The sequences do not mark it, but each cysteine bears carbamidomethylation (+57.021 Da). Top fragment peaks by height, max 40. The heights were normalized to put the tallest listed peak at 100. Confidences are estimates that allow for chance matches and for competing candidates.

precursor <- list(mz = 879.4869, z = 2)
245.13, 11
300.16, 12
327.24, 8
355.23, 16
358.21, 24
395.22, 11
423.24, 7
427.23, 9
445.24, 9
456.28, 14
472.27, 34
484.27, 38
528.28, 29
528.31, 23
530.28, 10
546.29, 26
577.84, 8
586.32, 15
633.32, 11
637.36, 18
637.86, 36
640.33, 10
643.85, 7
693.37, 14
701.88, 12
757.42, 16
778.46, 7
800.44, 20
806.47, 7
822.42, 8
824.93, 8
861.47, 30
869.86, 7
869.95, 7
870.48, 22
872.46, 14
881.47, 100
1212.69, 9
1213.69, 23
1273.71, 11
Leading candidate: PFLSTPTTITLNPLDK
Estimated probability: 90%
PTMs: none
Mass error: -1.1 ppm
Intensity explained: 32%
Bonds covered: 7 of 15
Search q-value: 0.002
Observed mass: 1756.959 Da
Matched peaks: y4 = 472.27, b5-H2O = 528.28, b5 = 546.29, b3 = 358.21, precursor-H2O++ = 870.48, y7 = 800.44, y14++ = 757.42, y5 = 586.32, b2 = 245.13, b4 = 445.24, y11 = 1212.69, b4-H2O = 427.23

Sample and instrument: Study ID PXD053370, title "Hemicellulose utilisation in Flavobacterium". The sample originates from Flavobacterium sp. F52. Whole-cell proteomics of Flavobacterium strains grown on xyloglucan versus glucose as sole carbon source to identify the machinery for xyloglucan utilisation. Triplicate cultures were compared by label-free quantification, revealing an induced polysaccharide utilisation locus (XyGUL). Sample conditions: strain: DSM2064 (UW101); material: whole cells; medium: minimal A medium with xyloglucan. Proteolytic enzyme: trypsin. Acquired on Orbitrap Fusion.